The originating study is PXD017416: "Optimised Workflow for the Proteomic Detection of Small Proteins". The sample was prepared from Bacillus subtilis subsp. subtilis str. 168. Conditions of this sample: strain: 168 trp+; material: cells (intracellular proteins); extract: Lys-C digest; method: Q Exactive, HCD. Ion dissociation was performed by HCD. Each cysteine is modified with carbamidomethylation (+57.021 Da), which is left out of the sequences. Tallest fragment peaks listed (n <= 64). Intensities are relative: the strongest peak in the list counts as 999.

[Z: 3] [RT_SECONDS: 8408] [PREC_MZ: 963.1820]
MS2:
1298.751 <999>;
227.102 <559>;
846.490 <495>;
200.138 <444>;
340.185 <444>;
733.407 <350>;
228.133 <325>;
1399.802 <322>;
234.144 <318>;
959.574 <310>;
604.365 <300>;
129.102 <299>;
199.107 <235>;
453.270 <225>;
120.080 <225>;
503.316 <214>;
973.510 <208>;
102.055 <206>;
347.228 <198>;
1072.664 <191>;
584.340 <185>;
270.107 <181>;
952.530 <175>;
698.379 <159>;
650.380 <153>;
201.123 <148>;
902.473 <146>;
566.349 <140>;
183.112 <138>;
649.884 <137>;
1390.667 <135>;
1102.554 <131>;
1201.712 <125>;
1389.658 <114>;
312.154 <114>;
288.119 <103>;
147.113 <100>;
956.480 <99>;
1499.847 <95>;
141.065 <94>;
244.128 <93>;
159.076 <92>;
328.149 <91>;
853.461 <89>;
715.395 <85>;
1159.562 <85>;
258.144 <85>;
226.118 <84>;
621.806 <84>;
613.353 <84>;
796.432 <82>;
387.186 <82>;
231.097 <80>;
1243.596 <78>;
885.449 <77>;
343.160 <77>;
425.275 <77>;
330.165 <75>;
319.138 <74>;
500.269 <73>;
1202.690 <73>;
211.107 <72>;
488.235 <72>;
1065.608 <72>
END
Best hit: NLDKLNGFAEGTEVTPELLLETGVISK
P(correct): 0.99
PTMs: none
Formula: C128H211N31O44
Cleavages seen: 21 of 26
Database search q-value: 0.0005
Source protein: Large ribosomal subunit protein uL15 (rplO, P19946)
Position in protein: 78-104
Residues the ladder does not order: N1-L2, K4-L5, G7-F8, T12-E13, G23-V24
Fragment matches:
E immonium 102.06
F immonium 120.08
y(1)-H2O+ 129.10
int. GT-H2O 141.07
y(1)+ 147.11
int. GT 159.08
int. VT-H2O 183.11
int. TP 199.11
a(2)+ 200.14
int. VT 201.12
b(2)-NH3+ 211.11
int. PE 227.10
b(2)+ 228.13
int. TE 231.10
y(2)+ 234.14
int. DK 244.13
int. TGV 258.14
int. EGT-H2O 270.11
int. EGT 288.12
int. TEV-H2O 312.15
int. NGF 319.14
int. TPE 328.15
int. TEV 330.17
int. PEL 340.19
b(3)+ 343.16
y(3)+ 347.23
int. GTEV 387.19
int. PELL 453.27
y(5)+ 503.32
int. PELLL 566.35
b(5)+ 584.34
y(6)+ 604.37
b(12)-H2O++ 621.81
y(12)++ 649.88
y(12)++ isotope 650.38
b(6)+ 698.38
y(7)-H2O+ 715.40
y(7)+ 733.41
y(8)+ 846.49
b(8)-NH3+ 885.45
b(8)+ 902.47
b(9)-NH3+ 956.48
y(9)+ 959.57
b(9)+ 973.51
y(10)+ 1072.66
b(10)+ 1102.55
b(11)+ 1159.56
y(11)+ 1201.71
b(12)-NH3+ 1243.60
y(12)+ 1298.75
b(13)+ 1389.66
b(13)+ isotope 1390.67
y(13)+ 1399.80